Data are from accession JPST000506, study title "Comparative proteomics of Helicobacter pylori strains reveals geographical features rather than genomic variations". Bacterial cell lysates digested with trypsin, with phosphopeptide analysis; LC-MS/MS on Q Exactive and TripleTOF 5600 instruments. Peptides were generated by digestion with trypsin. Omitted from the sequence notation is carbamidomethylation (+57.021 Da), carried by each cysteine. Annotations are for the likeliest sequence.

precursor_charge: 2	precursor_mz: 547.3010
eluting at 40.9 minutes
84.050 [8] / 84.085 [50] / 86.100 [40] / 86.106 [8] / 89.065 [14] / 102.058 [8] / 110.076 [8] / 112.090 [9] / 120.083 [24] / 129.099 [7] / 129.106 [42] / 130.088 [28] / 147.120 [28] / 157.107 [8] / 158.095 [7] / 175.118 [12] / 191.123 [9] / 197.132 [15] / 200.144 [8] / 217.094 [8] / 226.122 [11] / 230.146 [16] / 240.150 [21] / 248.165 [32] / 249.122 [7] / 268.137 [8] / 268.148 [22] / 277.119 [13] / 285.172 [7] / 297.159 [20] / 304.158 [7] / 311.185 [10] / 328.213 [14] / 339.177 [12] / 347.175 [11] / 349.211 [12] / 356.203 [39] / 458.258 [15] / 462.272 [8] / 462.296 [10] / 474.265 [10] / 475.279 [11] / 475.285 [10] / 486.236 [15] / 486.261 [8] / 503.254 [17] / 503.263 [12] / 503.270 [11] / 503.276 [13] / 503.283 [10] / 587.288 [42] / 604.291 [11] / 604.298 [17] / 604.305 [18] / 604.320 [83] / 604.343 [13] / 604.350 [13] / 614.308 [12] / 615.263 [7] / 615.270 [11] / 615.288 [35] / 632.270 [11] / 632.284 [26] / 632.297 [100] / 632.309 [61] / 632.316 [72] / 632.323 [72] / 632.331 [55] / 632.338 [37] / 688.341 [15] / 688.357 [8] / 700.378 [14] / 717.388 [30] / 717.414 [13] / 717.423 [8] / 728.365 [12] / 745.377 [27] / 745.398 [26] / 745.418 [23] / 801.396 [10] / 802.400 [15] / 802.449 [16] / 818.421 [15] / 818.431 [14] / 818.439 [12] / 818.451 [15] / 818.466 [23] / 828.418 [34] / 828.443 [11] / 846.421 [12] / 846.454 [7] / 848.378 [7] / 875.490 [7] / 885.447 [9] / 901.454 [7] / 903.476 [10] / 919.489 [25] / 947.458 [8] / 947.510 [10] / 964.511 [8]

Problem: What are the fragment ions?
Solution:
* 248.165 = y(2)
* 349.211 = y(3)
* 462.296 = y(4)
* 285.172 = b(2)
* 356.203 = b(3)
* 503.270 = b(4)
* 632.316 = b(5)
* 745.398 = b(6)
* 846.454 = b(7)
* 947.510 = b(8)
* 130.088 = y(1)-NH3
* 230.146 = y(2)-H2O
* 919.489 = y(8)-H2O
* 268.137 = b(2)-NH3
* 339.177 = b(3)-NH3
* 614.308 = b(5)-H2O
* 615.288 = b(5)-NH3
* 728.365 = b(6)-NH3
* 828.443 = b(7)-H2O
* 328.213 = a(3)
* 475.279 = a(4)
* 717.414 = a(6)
* 347.175 = internal QAF
* 120.083 = imm. F

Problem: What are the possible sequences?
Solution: RQAFEITTK
Confidence: 0.99
Not ruled out: nothing close

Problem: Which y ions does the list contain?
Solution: y2, y3 and y4.

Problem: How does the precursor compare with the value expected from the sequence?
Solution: The deviation from the calculated m/z of 547.3037 is -4.9 ppm.

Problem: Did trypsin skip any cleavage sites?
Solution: Missed cleavages: 1; C-terminal to R1.